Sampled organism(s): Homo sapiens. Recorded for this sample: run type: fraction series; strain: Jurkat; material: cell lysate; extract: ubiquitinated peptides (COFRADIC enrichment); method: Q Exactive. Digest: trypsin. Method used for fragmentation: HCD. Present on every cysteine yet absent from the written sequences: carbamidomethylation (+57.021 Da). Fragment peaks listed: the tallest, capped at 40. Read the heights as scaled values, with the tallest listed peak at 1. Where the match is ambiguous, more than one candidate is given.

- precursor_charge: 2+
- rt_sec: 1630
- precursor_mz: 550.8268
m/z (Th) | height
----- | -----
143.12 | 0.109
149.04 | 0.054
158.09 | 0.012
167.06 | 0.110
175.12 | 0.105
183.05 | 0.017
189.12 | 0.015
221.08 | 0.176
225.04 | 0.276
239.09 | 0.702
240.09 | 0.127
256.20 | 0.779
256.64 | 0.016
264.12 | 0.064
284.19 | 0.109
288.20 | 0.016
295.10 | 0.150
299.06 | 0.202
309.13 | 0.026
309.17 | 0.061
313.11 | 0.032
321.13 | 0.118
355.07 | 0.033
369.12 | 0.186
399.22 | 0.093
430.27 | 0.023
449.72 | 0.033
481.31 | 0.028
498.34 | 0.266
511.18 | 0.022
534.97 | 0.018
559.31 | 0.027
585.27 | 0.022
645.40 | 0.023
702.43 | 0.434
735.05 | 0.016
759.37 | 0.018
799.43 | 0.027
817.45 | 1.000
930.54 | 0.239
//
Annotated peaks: 175.12 y1+, 288.20 y2+, 498.34 y4+, 645.40 y5+, 702.43 y6+, 817.45 y7+, 930.54 y8+, 284.19 b2+, 399.22 b3+, 158.09 y1-NH3+, 481.31 y4-NH3+, 143.12 a1+, 256.20 a2+
Candidate: [Acetyl]-KLDGFPLLR, near certain, 98%
Modified residues: acetylation on the N-terminus
Theoretical neutral mass: 1099.6390 Da
Precursor mass error: +0.1 ppm
From protein: U2 small nuclear ribonucleoprotein A' (SNRPA1, P09661)
Residues: 56-64
Species: Homo sapiens
Stretches of unproven order: P6-L7